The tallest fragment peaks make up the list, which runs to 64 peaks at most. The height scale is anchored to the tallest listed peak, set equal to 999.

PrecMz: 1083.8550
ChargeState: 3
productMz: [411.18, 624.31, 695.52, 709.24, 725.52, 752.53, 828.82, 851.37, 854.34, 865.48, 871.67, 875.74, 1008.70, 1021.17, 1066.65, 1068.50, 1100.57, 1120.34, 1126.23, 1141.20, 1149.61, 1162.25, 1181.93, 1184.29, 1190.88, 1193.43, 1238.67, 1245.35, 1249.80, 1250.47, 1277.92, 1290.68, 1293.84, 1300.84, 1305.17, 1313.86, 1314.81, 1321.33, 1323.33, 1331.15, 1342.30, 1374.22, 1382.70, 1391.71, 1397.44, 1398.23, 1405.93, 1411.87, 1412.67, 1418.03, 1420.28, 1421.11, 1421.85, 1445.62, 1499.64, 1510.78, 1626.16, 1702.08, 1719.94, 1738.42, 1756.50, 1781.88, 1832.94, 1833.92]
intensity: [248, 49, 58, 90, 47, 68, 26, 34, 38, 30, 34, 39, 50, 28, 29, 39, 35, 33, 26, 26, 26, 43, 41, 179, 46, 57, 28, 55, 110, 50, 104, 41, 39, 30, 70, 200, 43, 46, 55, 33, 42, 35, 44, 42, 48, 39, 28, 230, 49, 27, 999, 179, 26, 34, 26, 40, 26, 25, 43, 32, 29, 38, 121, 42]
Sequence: DANGAGSAGAVGATGNS[Phospho]APLLPLAASLLGAGVGS[Phospho]PK
Probability: 0.75
Lower-ranked matches: DANGAGSAGAVGAT[Phospho]GNSAPLLPLAASLLGAGVGS[Phospho]PK (confidence 0.10)
Precursor neutral mass: 3248.543 Da
Marked peaks, assuming the first: y3 at 411.18; y6 at 624.31; y7 at 695.52; y15++ at 709.24; y8 at 752.53; y9 at 865.48; b24-H3PO4++ at 1008.70; b14 at 1100.57; y23++ at 1126.23; y25-H3PO4++ at 1141.20; b27-H2O++ at 1184.29; b28++ at 1249.80; b29++ at 1277.92; b30++ at 1313.86; b31++ at 1342.30; y15 at 1418.03; b33++ at 1420.28; b20 at 1719.94; b21 at 1832.94; b21 13C at 1833.92

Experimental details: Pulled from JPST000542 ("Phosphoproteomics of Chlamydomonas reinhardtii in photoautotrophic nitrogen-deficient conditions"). The study asks which phosphorylation events depend on the kinase TAR1 in Chlamydomonas reinhardtii under photoautotrophic nitrogen-deficient conditions with air containing 5% CO2. Wild type, the tar1-1 mutant and a third line (C1, probably a complemented line) were sampled at 0, 0.5 and 6 h, with four replicates each, for phosphoproteomics. Experimental condition: organism: Chlamydomonas reinhardtii; material: cells; genotype: wild type; medium: photoautotrophic, nitrogen-deficient, air with 5% CO2. The peptides result from digestion with trypsin. Acquired on LTQ Orbitrap. Expect fragment mass errors of up to 0.5 m/z.